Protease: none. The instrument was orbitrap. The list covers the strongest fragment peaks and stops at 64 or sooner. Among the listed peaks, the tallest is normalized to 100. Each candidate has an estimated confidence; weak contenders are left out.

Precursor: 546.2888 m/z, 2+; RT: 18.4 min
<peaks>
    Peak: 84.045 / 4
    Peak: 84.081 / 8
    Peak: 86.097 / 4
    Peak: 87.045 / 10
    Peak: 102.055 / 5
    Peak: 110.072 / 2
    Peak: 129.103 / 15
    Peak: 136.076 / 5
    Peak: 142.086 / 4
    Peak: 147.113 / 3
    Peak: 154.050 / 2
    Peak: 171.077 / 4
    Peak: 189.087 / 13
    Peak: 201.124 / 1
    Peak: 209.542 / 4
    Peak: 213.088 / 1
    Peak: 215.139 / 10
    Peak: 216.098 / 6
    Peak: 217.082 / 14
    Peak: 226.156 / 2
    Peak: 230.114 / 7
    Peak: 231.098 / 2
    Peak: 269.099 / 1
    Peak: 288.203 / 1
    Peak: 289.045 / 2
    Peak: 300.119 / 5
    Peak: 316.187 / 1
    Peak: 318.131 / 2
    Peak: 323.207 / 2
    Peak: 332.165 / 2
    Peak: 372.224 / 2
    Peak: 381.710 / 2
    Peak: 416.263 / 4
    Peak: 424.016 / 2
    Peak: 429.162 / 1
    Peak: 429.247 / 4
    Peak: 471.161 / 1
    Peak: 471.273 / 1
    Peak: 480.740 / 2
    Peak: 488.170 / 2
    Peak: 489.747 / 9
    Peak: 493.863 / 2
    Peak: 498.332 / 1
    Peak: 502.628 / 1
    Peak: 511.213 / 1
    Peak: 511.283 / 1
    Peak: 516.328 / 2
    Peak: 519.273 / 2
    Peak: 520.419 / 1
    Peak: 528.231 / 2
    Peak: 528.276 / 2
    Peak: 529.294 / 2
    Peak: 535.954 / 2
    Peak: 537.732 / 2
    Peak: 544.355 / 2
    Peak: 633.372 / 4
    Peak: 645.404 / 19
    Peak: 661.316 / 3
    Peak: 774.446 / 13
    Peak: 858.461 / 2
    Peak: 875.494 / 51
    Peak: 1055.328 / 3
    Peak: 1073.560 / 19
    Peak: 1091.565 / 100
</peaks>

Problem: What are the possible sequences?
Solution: SETETKQRL, firm, 99%

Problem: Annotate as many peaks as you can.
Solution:
ion	m/z
imm E-H2O	84.045
imm K-NH3	84.081
imm L/I	86.097
imm E	102.055
a2	189.087
b2	217.082
y2	288.203
b3-H2O	300.119
b3	318.131
y5++	323.207
y3	416.263
b4-H2O	429.162
y7-H2O++	429.247
b8++	480.740
y4	544.355
y5	645.404
y6	774.446
y7-NH3	858.461
y7	875.494
precursor	1091.565

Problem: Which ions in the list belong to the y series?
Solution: y2, y3, y4, y5, y6 and y7.

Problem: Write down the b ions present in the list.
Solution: b2, b3 and b8.